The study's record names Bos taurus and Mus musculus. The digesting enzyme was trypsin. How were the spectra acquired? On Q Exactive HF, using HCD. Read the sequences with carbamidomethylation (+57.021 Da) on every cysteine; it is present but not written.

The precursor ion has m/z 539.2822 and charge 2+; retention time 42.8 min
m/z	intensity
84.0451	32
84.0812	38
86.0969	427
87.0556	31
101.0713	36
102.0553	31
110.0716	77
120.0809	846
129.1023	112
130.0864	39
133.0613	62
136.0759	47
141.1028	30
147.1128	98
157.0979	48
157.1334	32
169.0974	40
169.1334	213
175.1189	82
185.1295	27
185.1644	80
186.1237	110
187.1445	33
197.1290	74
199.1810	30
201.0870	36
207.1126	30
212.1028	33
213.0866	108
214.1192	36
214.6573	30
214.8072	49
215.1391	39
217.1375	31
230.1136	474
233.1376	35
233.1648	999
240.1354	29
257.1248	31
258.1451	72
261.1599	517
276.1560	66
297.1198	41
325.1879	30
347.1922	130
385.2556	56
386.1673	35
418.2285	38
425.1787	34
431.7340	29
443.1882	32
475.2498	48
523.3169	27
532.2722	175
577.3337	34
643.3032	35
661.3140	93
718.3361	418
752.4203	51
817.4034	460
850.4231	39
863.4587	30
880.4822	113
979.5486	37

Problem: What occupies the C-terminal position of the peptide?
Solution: K (lysine).

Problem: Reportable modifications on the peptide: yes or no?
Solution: No.

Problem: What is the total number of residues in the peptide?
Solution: Length: 11 residues.

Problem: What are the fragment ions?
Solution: 233.16 -> a2, 120.08 -> imm. F, 261.16 -> b2, 817.40 -> y9, 86.10 -> imm. L/I, 718.34 -> y8, 532.27 -> y6, 347.19 -> y3, 129.10 -> y1-18, 147.11 -> y1, 661.31 -> y7, 258.15 -> y2-18, 276.16 -> y2, 157.10 -> internal-VG, 475.25 -> y5, 130.09 -> y1-17, 84.08 -> imm. K-17, 418.23 -> y4, 201.09 -> internal-AE, 643.30 -> y7-18, 84.05 -> imm. E-18, 102.06 -> imm. E, 257.12 -> internal-GGAA

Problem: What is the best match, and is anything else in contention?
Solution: FLVGEGGAAEK [near certain]

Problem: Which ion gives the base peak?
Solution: The peak at m/z 233.1648 is a2: the first 2 residues (FL), charge 1+, minus CO.

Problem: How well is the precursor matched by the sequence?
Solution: Expected m/z 539.2824; deviation -0.3 ppm.

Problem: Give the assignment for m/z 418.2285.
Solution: The ion at m/z 418.2285 is y4, corresponding to the last 4 residues (AAEK), charge 1+.